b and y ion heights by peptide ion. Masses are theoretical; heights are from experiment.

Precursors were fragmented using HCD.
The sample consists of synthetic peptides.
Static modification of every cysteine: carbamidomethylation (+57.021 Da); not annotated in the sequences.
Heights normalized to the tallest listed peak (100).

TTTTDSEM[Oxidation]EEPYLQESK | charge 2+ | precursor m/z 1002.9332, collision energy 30
1. 147.113/11 = y1
2. 203.103/22 = b2
3. 234.145/27 = y2
4. 363.187/29 = y3
5. 491.246/42 = y4
6. 520.225/8 = b5
7. 604.330/30 = y5
8. 767.393/6 = y6
9. 864.446/100 = y7
10. 901.885/5 = y15++
11. 993.489/18 = y8
12. 1122.531/18 = y9
13. 1141.420/9 = b10
14. 1269.567/13 = y10
15. 1398.609/12 = y11
16. 1485.641/16 = y12

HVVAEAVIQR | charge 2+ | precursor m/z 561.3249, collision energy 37
1. 175.119/10 = y1
2. 237.135/42 = b2
3. 303.178/3 = y2
4. 336.203/5 = b3
5. 407.240/2 = b4
6. 416.262/3 = y3
7. 515.330/3 = y4
8. 536.283/2 = b5
9. 586.367/15 = y5
10. 607.320/2 = b6
11. 706.388/1 = b7
12. 715.410/8 = y6
13. 786.447/32 = y7
14. 885.515/100 = y8
15. 984.584/28 = y9

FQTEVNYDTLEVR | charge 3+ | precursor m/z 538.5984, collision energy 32
1. 175.119/77 = y1
2. 274.187/58 = y2
3. 276.134/100 = b2
4. 377.182/21 = b3
5. 403.230/64 = y3
6. 506.225/34 = b4
7. 516.314/34 = y4
8. 605.293/11 = b5
9. 617.362/26 = y5
10. 719.336/14 = b6
11. 732.389/23 = y6
12. 895.452/12 = y7

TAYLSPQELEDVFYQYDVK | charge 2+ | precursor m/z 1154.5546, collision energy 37
1. 147.113/46 = y1
2. 173.092/11 = b2
3. 246.181/100 = y2
4. 336.155/19 = b3
5. 361.208/54 = y3
6. 524.271/84 = y4
7. 652.330/50 = y5
8. 815.393/87 = y6
9. 962.462/92 = y7
10. 1061.530/32 = y8
11. 1176.557/32 = y9
12. 1305.600/26 = y10
13. 1418.684/16 = y11
14. 1772.838/22 = y14

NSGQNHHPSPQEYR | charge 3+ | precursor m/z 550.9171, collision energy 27
1. 202.082/34 = b2
2. 338.182/47 = y2
3. 346.672/30 = y5++
4. 388.165/23 = b7++
5. 438.714/69 = y7++
6. 480.208/29 = b9++
7. 507.244/15 = y8++
8. 632.794/18 = y10++
9. 657.284/32 = b12++
10. 692.336/69 = y5
11. 725.335/100 = y12++
12. 768.851/52 = y13++
13. 775.323/27 = b7
14. 876.421/49 = y7